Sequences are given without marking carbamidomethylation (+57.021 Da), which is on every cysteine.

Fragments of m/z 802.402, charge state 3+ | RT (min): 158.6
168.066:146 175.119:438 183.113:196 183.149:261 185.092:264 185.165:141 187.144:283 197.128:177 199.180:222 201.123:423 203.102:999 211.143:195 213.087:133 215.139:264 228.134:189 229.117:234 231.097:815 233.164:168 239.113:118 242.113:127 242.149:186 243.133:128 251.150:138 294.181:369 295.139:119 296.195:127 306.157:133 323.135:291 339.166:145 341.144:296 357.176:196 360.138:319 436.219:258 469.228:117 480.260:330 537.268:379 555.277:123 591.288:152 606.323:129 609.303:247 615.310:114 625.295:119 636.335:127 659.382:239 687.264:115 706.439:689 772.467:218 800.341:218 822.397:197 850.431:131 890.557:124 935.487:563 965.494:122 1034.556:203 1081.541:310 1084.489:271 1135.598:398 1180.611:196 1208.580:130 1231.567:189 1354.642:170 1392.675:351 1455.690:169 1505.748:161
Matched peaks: 203.102 (a2), 213.087 (b2-H2O), 231.097 (b2), 294.181 (y2), 339.166 (int EVQ-H2O), 357.176 (int EVQ), 360.138 (b3), 480.260 (y3), 591.288 (y4-H2O), 609.303 (y4), 1354.642 (y10), 1455.690 (y11)
Putative peptide: TEEVQLLHTFNENQIEWFK, strong
Molecular formula: C110H161N27O34 | Explained intensity: 26% | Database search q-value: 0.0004 | Protein: Aconitate hydratase, mitochondrial (A0A3Q0KGR3) | Protein's organism: Schistosoma mansoni | Observed mass: 2404.184 Da

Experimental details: The sample under study is from Schistosoma mansoni. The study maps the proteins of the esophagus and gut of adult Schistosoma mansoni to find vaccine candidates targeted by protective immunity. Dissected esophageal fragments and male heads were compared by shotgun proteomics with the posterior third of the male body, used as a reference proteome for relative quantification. Experimental condition: material: male head; time: adult, 45 days after mouse infection; sex: male. Peptides were produced with trypsin as the protease.